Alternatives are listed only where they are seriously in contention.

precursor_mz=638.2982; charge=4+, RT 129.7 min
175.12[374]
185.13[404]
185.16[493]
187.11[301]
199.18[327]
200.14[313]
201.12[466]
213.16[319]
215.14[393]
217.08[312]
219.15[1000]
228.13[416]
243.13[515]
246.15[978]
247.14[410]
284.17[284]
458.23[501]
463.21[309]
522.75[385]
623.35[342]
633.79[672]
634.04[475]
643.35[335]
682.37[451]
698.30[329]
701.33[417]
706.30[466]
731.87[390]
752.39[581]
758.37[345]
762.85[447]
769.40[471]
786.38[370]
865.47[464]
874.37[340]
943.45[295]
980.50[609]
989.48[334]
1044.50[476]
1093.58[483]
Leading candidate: FVTDVQISC[Carbamidomethyl]GWMHSGYPVMAHK
Probability correct: 0.90
Other contenders: none
Mods: carbamidomethylation on C9
Elemental formula: C114H168N30O31S3
Monoisotopic mass: 2549.1654 Da
Mass error: -0.7 ppm
Intensity explained: 24%
Source protein: Si:ch211-210b2.2 (LOC115569421, A0A671TIB5)
Neutral mass: 2549.164 Da
Order not fixed by the main ion series: F1-V2, T3-D4, V5-I7, S8-H13, S14-Y16, P17-A20, H21-K22
Ions assigned: 284.17: y2, 682.37: y6, 989.48: y9, 874.37: y15++, 247.14: b2, 463.21: b4, 219.15: a2, 633.79: parent-H2O++++, 634.04: parent-NH3++++
Probable second peptide in the scan: VLLEAGEGLVGLEEVTGQDGKPDAR (4+, m/z 638.84): 175.12: y1, 213.16: b2, 246.15: y2, 458.23: y4, 643.35: y6, 758.37: y7, 769.40: b8, 943.45: y9, 1044.50: y10

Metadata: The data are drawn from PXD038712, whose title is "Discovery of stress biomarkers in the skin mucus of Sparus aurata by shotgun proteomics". The sample analysed here came from Sparus aurata. Experimental condition: material: skin mucus; treatment: hypoxia. Digestion of the proteins employed trypsin. Instrument = Q Exactive.